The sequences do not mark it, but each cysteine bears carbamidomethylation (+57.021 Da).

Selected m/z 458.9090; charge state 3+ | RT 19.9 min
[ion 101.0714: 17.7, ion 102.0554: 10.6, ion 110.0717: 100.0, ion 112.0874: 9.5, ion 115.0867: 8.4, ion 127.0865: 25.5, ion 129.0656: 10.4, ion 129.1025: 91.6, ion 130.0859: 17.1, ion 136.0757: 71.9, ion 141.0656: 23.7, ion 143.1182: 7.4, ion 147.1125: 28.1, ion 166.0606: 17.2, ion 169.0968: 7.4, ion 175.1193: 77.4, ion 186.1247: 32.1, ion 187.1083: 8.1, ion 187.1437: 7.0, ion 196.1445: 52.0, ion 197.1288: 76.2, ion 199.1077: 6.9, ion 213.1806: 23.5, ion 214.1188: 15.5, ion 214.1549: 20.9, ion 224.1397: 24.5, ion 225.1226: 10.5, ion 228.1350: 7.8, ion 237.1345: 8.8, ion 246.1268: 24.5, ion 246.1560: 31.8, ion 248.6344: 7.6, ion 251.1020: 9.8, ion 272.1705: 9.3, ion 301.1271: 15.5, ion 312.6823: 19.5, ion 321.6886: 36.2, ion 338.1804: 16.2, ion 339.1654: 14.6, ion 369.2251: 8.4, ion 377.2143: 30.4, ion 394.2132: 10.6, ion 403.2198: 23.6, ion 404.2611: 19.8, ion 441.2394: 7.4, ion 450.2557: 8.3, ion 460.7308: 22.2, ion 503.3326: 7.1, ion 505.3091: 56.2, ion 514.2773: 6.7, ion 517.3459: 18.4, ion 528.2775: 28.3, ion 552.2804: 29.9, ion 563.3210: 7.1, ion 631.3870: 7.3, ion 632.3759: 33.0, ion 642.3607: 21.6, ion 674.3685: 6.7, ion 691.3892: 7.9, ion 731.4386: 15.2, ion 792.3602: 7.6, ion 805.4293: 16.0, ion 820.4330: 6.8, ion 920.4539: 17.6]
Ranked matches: {"QLNVDYHTTRK": 0.99}
Modifications: none
Molecular formula: C59H95N19O19
Theoretical neutral mass: 1373.7052 Da
Precursor mass error: +0.0 ppm
Share of listed intensity explained: 54%
Protein: Integral membrane protein 2 (DPMN_134260, A0A9D4FZT3)
Position in protein: 37-47
Residues the ladder does not order: Q1-V4, T9-R10
Fragment matches: 101.0714 (a1), 110.0717 (imm. H), 112.0874 (imm. R-NH3), 129.1025 (y1-H2O), 130.0859 (y1-NH3), 136.0757 (imm. Y), 147.1125 (y1), 186.1247 (internal NV-CO), 214.1188 (internal NV), 214.1549 (a2), 224.1397 (b2-H2O), 225.1226 (b2-NH3), 228.1350 (internal LN), 301.1271 (internal YH), 312.6823 (y5-H2O^2+), 321.6886 (y5^2+), 338.1804 (b3-H2O), 339.1654 (b3-NH3), 394.2132 (y6-H2O^2+), 403.2198 (y6^2+), 404.2611 (y3), 460.7308 (y7^2+), 505.3091 (y4), 552.2804 (b5-H2O), 642.3607 (y5), 805.4293 (y6), 920.4539 (y7)

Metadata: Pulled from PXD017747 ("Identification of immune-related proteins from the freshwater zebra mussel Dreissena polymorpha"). Sample species: Dreissena polymorpha. Proteolysis: trypsin. Note that the instrument was Q Exactive HF.